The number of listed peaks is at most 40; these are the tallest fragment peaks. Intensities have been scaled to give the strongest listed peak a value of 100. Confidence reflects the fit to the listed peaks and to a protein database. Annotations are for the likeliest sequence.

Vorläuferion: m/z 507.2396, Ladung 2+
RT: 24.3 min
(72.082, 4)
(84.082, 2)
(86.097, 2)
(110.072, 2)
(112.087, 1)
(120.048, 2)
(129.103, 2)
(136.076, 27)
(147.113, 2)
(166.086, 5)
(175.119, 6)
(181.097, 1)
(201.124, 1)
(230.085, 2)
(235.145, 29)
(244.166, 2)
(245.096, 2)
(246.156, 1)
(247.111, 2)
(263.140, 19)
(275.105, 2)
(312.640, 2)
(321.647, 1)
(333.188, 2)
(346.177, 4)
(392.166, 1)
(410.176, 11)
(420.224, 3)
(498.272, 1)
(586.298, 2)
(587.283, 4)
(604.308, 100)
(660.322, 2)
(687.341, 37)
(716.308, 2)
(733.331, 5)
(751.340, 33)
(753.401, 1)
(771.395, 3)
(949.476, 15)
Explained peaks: 72.082 (Imm-V), 112.087 (Imm-R-NH3), 136.076 (Imm-Y), 175.119 (y1), 235.145 (a2), 245.096 (internal-M[Oxidation]P), 246.156 (y2), 247.111 (internal-VM[Oxidation]), 263.140 (b2), 333.188 (y3), 346.177 (b3-CH4SO), 392.166 (b3-H2O), 410.176 (b3), 420.224 (y4), 586.298 (y6-H2O), 587.283 (y6-NH3), 604.308 (y6), 687.341 (y7-CH4SO), 733.331 (y7-H2O), 751.340 (y7)
Hits:
1. YVM[Oxidation]PSSSAR (99%)
PTMs: oxidation on M3
Elemental formula: C42H68N12O15S
Calculated mass: 1012.4648 Da
Mass error: -0.1 ppm
Intensity explained: 85%
Taxon: Homo sapiens
Measured neutral mass: 1012.465 Da
Order taken from the database: Y1-V2, P4-S5

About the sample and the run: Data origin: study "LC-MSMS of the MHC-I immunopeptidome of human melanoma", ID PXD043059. The material is from Homo sapiens. Sample details: extract: MHC class I immunoprecipitated peptides. Protease digestion: not performed. Data were collected on orbitrap.